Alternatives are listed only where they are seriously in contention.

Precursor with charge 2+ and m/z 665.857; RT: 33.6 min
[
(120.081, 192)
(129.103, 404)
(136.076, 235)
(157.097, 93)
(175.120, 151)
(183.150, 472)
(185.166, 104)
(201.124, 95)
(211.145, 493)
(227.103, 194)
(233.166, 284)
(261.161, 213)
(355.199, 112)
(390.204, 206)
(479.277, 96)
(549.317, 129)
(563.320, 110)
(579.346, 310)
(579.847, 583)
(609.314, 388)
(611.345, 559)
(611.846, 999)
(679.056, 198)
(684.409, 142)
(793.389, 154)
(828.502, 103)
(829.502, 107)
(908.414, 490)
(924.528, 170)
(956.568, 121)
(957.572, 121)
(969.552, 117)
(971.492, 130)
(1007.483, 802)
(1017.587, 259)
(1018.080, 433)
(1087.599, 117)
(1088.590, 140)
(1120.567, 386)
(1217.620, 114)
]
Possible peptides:
#1 LPIVDEDFNLR (prob. 0.99)
Share of listed intensity explained: 36%; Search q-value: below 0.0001; From protein: Inosine-5'-monophosphate dehydrogenase (guaB, A0A1M6CIL3); Order not fixed by the main ion series: E6-D7, F8-L10
Ions assigned: y8 1007.483, b2 211.145, y7 908.414, a2 183.150, y10++ 609.314, y9 1120.567, immonium F 120.081, y6 793.389, y1 175.120, y4 549.317, y10 1217.620

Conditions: The sample comes from Desulfofundulus sp. TPOSR. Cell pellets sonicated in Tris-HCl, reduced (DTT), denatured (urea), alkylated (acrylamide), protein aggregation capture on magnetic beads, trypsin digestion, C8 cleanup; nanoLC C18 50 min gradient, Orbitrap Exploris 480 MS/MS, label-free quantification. Sample conditions: strain: TPOSR (DSM 110707); genome: GCF_011393055.1; material: cells; treatment: lactate (20 mM) as electron donor; time: mid-exponential phase. Protease for the digest: trypsin. Recorded with HCD fragmentation (instrument: Orbitrap Exploris 480).